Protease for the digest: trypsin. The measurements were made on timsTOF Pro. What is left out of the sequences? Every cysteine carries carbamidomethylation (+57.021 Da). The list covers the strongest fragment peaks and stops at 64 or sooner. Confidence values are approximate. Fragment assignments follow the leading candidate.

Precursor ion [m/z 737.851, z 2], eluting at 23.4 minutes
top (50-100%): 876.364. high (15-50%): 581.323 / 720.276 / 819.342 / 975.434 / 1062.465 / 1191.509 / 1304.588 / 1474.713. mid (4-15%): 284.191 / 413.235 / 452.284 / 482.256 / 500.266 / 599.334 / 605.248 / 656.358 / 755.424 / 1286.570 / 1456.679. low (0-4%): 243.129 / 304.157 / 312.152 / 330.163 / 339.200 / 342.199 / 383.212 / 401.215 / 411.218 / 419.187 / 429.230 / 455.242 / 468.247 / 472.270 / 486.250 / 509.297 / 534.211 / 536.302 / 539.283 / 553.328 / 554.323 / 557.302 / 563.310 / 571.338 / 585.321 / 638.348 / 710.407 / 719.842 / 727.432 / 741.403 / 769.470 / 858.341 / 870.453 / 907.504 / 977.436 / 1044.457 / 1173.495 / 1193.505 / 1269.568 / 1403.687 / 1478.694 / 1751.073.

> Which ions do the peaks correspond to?
- 304.157: y2 +ER
- 419.187: y3 +D
- 534.211: y4 +D
- 605.248: y5 +A
- 720.276: y6 +D
- 819.342: y7 +V
- 876.364: y8 +G
- 975.434: y9 +V
- 1062.465: y10 +S
- 1191.509: y11 +E
- 1304.588: y12 +L
- 284.191: b3 +AVL
- 413.235: b4 +E
- 500.266: b5 +S
- 599.334: b6 +V
- 656.358: b7 +G
- 755.424: b8 +V
- 870.453: b9 +D
- 1044.457: y10-H2O
- 1173.495: y11-H2O
- 1286.570: y12-H2O
- 482.256: b5-H2O
- 581.323: b6-H2O
- 638.348: b7-H2O
- 472.270: a5
- 571.338: a6
- 727.432: a8
- 312.152: internal LES-H2O
- 330.163: internal LES
- 342.199: internal VLE
- 429.230: internal VLES

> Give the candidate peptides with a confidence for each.
AVLESVGVDADDER (confident)

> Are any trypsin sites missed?
No, none.

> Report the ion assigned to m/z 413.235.
Identity of m/z 413.235: b4 - the first 4 residues (AVLE), charge 1+.

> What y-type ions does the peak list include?
y2, y3, y4, y5, y6, y7, y8, y9, y10, y11 and y12.